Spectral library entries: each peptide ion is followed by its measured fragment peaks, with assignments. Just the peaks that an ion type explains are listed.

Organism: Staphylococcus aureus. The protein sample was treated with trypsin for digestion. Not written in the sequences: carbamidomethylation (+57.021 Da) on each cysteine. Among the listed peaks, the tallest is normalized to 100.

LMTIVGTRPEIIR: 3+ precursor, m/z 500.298
104.053 6 immonium M
175.119 27 y(1)+
217.136 30 a(2)+
245.132 8 b(2)+
471.282 13 y(8)++
520.816 29 y(9)++
577.359 14 y(10)++
627.392 9 y(5)+
627.881 100 y(11)++
684.390 8 y(12)-H2O++
693.401 17 y(12)++
924.524 10 y(8)-NH3+
ID confidence: 99%